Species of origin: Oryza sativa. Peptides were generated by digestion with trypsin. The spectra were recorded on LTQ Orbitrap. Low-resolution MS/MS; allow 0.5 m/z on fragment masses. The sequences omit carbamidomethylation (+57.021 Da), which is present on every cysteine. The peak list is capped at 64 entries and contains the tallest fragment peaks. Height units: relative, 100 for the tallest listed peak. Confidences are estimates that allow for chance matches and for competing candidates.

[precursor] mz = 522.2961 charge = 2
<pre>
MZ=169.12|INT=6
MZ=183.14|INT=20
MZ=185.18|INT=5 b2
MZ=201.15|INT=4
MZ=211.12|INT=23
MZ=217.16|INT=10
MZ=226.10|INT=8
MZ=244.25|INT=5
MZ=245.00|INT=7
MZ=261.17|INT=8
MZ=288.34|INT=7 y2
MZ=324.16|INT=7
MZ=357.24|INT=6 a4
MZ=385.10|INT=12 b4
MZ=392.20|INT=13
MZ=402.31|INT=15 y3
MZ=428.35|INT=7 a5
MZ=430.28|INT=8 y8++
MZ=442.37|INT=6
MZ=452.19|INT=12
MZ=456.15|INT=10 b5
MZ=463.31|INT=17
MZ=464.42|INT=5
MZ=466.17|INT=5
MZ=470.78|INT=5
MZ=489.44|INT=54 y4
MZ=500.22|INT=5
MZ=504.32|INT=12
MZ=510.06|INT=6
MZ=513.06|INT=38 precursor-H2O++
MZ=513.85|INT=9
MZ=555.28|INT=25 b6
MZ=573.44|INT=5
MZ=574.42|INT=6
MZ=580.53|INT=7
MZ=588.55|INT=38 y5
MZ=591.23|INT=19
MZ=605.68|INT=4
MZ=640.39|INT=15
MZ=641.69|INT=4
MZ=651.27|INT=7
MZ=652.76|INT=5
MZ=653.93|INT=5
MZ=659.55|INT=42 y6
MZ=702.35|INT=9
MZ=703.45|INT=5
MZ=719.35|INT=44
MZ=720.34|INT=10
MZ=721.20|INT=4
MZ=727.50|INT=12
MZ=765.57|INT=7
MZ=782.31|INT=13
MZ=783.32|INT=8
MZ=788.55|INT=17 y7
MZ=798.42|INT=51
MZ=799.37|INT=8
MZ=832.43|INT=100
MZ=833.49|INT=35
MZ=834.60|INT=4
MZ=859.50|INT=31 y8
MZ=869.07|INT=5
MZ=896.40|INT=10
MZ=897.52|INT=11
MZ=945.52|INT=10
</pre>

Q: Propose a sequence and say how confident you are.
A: LAAEAVSNLR (0.98)

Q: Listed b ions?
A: b2, b4, b5 and b6.

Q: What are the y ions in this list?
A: y2, y3, y4, y5, y6, y7 and y8.

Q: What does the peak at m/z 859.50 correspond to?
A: The signal at m/z 859.50 is annotated y8: the last 8 residues (AEAVSNLR), charge 1+.

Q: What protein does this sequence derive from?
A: Putative multidrug resistance protein (Os02g0190300, Q6YUU5), residues 858 to 867 (shared; other genes: 4).